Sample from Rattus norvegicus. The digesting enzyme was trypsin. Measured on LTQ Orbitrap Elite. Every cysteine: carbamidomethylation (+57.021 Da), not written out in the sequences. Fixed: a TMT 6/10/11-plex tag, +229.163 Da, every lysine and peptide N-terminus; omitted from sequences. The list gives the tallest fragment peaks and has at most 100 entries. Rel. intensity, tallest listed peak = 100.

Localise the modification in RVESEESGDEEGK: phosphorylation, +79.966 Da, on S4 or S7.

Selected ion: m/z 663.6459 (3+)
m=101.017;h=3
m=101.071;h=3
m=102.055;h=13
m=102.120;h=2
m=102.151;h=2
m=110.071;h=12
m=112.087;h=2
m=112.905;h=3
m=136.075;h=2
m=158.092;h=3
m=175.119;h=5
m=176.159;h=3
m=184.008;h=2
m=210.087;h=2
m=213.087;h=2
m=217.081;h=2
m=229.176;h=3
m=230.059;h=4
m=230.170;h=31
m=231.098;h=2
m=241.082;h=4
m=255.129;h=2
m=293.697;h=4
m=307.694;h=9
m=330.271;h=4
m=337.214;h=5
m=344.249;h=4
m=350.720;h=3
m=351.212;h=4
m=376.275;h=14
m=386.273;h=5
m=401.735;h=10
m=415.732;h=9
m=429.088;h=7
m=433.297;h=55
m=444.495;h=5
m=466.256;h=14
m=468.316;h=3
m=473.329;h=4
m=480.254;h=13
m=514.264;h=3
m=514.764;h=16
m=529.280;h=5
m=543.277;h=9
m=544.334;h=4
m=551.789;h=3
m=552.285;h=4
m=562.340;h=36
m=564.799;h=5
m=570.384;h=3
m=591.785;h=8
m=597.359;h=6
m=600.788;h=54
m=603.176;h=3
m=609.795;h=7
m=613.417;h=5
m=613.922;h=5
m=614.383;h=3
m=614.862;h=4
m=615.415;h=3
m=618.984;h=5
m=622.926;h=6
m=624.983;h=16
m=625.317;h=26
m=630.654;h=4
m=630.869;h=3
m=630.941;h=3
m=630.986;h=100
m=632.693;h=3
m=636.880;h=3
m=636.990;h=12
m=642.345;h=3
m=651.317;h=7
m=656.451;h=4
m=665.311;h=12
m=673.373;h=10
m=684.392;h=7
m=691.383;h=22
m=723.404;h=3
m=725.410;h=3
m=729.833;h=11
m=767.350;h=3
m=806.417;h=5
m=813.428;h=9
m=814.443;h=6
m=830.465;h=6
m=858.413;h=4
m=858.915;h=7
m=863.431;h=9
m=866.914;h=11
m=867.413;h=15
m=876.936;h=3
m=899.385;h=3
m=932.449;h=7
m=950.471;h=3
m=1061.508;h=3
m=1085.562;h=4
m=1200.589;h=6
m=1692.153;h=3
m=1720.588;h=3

The modification is on S7: RVESEES[+79.9663]GDEEGK. S7 fits b5^2 at 415.732, b6^2 at 480.254 and b5 at 830.465; the alternative, S4, fails to.

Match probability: 0.99
Identified fragments: 102.06 imm. E, 112.09 imm. R-NH3, 217.08 internal ES, 230.17 whole tag, 307.69 b3^2, 351.21 b4^2, 376.28 y1, 386.27 b1, 415.73 b5^2, 433.30 y2, 468.32 b2-NH3, 480.25 b6^2, 514.76 b7-H3PO4^2, 543.28 b8-H3PO4^2, 544.33 y3-H2O, 562.34 y3, 597.36 b3-NH3, 600.79 b9-H3PO4^2, 614.38 b3, 630.99 parent-H3PO4^3, 665.31 b10-H3PO4^2, 673.37 y4-H2O, 684.39 b4-NH3, 691.38 y4, 729.83 b11-H3PO4^2, 806.42 y5, 813.43 b5-NH3, 830.47 b5, 863.43 y6, 932.45 y7-H3PO4